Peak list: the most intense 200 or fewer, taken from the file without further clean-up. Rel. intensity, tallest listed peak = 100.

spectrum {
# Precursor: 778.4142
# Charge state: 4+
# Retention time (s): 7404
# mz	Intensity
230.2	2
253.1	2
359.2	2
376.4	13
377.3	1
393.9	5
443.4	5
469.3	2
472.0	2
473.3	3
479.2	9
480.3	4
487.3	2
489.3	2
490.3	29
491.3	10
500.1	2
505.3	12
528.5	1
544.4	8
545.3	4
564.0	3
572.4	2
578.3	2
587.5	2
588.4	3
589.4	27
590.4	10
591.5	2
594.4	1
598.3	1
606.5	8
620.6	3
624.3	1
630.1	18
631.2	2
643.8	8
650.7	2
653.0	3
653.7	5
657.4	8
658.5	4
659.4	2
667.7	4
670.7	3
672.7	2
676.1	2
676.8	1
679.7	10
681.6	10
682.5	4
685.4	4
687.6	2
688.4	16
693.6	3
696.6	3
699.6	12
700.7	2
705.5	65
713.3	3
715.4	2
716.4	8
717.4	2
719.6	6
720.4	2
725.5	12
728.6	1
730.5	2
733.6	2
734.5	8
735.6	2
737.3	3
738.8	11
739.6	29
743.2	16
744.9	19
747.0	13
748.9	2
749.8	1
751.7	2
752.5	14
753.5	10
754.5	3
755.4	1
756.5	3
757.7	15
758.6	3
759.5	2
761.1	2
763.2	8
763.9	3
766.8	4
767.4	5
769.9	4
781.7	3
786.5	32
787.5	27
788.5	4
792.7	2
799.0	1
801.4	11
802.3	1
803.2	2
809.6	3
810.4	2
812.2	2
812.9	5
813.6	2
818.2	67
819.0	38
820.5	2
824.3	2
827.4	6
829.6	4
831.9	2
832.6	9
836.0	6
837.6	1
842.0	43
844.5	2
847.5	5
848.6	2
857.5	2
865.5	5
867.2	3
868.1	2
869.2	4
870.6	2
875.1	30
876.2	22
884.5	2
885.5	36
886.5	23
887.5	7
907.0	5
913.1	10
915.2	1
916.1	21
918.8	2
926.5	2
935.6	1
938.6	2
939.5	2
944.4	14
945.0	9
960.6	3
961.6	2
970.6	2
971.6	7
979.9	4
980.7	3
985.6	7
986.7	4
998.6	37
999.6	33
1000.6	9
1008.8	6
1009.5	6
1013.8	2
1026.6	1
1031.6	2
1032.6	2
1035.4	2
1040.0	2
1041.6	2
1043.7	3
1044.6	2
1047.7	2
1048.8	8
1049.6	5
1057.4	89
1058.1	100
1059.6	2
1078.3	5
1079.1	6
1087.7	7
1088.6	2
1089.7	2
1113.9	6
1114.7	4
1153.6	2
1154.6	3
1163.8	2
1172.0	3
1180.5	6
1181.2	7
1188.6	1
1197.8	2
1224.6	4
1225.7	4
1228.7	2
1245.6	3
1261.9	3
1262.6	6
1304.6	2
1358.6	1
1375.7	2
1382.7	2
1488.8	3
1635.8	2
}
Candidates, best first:
1. [TMT6plex]-EQGLEVLPEHDPIRDQSWYVNK[TMT6plex] (99%)
Modified residues: a TMT 6/10/11-plex tag on the N-terminus and a TMT 6/10/11-plex tag on K22
Chemical formula: C134[13C]8H218N34[15N]2O42
Precursor error: +1.2 ppm
Share of listed intensity explained: 31%
Bond coverage: 14 of 21
Organism: Homo sapiens
Order not fixed by the main ion series: E1-Q2, P8-E9, P12-S17
Fragment assignments:
y(1)	376.4
y(1) iso1	377.3
b(2)-H2O	469.3
y(2)-NH3	473.3
b(2)	487.3
y(2)	490.3
y(2) iso1	491.3
b(3)	544.4
b(3) iso1	545.3
y(3)-NH3	572.4
y(3)	589.4
y(3) iso1	590.4
b(4)	657.4
b(4) iso1	658.5
b(10)^2	681.6
y(4)-H2O	734.5
y(4)-H2O iso1	735.6
b(11)^2	738.8
y(4)	752.5
b(5)	786.5
y(11)^2	818.2
b(6)	885.5
b(6) iso1	886.5
y(5)	938.6
y(13)^2	944.4
b(7)	998.6
y(15)^2	1057.4

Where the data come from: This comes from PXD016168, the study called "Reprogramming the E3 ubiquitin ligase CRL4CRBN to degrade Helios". Sample species: Homo sapiens. Conditions of this sample: run type: fraction series; strain: Jurkat; material: cells; health: T-cell acute lymphoblastic leukemia cell line; time: 4 hours; tmt channels: vehicle (DMSO) x3, ALV1 1 µM, ALV2 1 µM; fraction: 2. The digesting enzyme was trypsin. Instrument: Orbitrap Fusion Lumos; fragmentation: CID. MS2 resolution: low (0.5 m/z tolerance).